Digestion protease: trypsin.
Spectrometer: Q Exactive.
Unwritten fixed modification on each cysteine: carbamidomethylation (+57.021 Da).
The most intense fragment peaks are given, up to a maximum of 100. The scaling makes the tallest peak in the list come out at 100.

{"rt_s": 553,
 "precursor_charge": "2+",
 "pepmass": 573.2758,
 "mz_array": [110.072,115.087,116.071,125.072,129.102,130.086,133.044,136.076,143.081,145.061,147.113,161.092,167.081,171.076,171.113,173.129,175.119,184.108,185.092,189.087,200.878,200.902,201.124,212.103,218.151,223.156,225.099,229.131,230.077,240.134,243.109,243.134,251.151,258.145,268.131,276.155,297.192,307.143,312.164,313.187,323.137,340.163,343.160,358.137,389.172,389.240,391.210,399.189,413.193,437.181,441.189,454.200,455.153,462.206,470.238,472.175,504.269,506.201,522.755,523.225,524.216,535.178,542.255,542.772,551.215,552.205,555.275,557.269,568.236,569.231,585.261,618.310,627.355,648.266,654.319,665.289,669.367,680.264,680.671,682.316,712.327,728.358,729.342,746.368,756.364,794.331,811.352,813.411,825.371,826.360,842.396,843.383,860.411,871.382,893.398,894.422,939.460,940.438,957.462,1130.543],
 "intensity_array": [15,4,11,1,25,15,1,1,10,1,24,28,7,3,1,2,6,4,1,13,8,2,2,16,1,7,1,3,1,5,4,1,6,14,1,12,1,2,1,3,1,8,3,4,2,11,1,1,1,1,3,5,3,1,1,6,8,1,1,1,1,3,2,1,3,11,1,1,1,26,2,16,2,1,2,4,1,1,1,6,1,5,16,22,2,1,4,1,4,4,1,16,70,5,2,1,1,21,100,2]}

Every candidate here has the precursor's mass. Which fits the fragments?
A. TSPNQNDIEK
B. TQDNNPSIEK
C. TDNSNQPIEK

A
b and y ion matches: 10 for A, 4 for B and 4 for C.

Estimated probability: 0.99
Peak identities: y1 +K (147.113); y2 +E (276.155); y3 +I (389.240); y4 +D (504.269); y5 +N (618.310); y6 +Q (746.368); y7 +N (860.411); y8 +P (957.462); y9++ +S (522.755); b2 +TS (189.087); y1-H2O (129.102); y1-NH3 (130.086); y6-H2O (728.358); y6-NH3 (729.342); y7-H2O (842.396); y7-NH3 (843.383); y8-H2O (939.460); y8-NH3 (940.438); b2-H2O (171.076); b3-H2O (268.131); a2 (161.092); a3 (258.145); int. SP-H2O (167.081); int. PN-CO (184.108); int. SP (185.092); int. PN (212.103); int. ND (230.077); int. NQ (243.109); int. IE (243.134); int. PNQ (340.163); int. NDI (343.160); int. QND (358.137); int. NQND (472.175); int. PNQND (569.231); int. PNQNDI (682.316)